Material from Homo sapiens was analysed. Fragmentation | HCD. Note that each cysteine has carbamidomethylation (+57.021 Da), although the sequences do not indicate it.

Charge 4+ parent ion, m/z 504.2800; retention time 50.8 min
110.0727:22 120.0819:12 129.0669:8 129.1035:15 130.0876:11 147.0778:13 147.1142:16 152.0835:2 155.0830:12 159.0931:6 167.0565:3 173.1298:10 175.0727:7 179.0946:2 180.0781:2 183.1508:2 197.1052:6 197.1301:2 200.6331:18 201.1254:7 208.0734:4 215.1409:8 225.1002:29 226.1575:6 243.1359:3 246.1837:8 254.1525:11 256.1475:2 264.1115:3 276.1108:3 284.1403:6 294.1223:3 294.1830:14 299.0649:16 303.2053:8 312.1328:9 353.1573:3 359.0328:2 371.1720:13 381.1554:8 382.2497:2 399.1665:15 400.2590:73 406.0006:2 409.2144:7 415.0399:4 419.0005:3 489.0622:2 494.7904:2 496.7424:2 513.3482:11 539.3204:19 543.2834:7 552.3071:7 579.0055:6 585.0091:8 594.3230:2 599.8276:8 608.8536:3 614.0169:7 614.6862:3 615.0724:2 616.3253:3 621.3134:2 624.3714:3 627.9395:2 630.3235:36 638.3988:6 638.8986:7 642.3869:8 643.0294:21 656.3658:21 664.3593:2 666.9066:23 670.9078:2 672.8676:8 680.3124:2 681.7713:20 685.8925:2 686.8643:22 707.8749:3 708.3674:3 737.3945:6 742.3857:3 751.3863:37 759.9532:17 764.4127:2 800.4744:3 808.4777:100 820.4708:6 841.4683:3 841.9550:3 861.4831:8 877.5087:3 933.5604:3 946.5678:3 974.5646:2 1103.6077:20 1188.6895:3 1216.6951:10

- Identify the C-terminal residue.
  Lysine (K).

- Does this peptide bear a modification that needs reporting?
  No, none.

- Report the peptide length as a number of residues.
  Number of residues: 19.

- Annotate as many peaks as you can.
  147.1142 y1 +K, 246.1837 y2 +V, 303.2053 y3 +G, 400.2590 y4 +P, 200.6331 y4^2, 513.3482 y5 +L, 642.3869 y6 +E, 638.3988 y12^2, 666.9066 y13^2 +G, 759.9532 y14^2 +W, 808.4777 y15^2 +P, 539.3204 y15^3, 585.0091 y16^3 +H, 614.0169 y17^3 +S, 643.0294 y18^3 +S, 175.0727 b2 +SS, 399.1665 b4 +SH, 496.7424 b9^2, 630.3235 b12^2 +PLG, 686.8643 b13^2 +L, 751.3863 b14^2 +E, 129.1035 y1-18, 130.0876 y1-17, 382.2497 y4-18, 624.3714 y6-18, 381.1554 b4-18, 621.3134 b12-18^2, 742.3857 b14-18^2, 147.0778 a2, 371.1720 a4, 155.0830 int. GP, 197.1052 int. SH-28, 215.1409 int. LE-28, 225.1002 int. SH, 243.1359 int. LE, 254.1525 int. PGV, 256.1475 int. PW-28, 284.1403 int. PW, 294.1223 int. SSH-18, 312.1328 int. SSH, 594.3230 int. PWGPR, 110.0727 imm. H, 159.0931 imm. W, 638.8986 y12^2 isotope

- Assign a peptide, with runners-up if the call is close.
  SSSHPWGPRPLGLELPGVK (confident, 99%)

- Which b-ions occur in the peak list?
  b2, b4, b9, b12, b13 and b14.